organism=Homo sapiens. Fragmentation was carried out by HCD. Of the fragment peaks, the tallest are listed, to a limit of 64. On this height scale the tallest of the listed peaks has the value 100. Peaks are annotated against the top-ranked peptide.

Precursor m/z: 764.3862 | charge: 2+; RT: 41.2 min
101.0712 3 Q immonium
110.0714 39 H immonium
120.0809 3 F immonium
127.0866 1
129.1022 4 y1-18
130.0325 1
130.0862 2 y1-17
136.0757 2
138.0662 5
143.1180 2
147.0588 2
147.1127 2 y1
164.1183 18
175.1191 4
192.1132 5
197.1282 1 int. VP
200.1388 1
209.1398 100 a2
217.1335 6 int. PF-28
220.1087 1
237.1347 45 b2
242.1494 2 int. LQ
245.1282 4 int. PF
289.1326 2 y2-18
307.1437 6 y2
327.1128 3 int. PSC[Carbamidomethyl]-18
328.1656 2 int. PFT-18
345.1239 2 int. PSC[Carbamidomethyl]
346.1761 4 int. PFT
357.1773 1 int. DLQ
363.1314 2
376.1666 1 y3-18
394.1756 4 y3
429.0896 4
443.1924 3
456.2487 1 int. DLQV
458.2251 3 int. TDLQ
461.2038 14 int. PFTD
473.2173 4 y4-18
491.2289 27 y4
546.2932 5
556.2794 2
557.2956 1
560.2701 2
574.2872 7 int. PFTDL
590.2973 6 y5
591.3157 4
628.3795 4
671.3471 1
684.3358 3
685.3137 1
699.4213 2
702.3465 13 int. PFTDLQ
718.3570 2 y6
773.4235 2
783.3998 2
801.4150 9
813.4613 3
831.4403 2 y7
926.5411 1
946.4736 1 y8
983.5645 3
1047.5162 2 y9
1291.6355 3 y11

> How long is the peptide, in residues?
Length: 13 residues.

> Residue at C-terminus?
Lysine (K)

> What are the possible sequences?
HVPFTDLQVPSC[Carbamidomethyl]K
Chance of being right: 99%

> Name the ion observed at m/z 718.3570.
The ion y6 accounts for m/z 718.3570: the last 6 residues (QVPSCK), charge 1+.

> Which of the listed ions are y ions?
y1, y2, y3, y4, y5, y6, y7, y8, y9 and y11.